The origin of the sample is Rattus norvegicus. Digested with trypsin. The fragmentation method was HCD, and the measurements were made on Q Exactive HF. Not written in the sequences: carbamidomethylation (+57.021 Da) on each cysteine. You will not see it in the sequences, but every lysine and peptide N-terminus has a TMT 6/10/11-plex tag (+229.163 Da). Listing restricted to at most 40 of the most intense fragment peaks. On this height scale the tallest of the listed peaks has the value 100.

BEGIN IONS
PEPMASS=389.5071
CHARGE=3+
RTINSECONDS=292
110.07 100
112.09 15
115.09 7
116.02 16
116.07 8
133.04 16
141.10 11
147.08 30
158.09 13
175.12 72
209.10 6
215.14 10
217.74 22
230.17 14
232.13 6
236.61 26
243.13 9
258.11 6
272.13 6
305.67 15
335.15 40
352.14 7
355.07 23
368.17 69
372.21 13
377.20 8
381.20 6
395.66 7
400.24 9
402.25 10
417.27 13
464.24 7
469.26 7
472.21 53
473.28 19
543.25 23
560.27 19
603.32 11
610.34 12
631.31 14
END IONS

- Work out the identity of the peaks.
  175.12,y1 +R
335.15,y2 +C
472.21,y3 +H
236.61,y3^2
543.25,y4 +A
272.13,y4^2
352.14,y5^2 +C
395.66,y6^2 +S
377.20,b1 +M(ox)
464.24,b2 +S
158.09,y1-NH3
400.24,b2-CH4SO
560.27,b3-CH4SO
631.31,b4-CH4SO
368.17,parent-CH4SO^3
209.10,internal AH
110.07,imm H
112.09,imm R-NH3
133.04,imm C(cam)
230.17,whole tag

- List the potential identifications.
  - M(ox)SCAHCR	high, 99%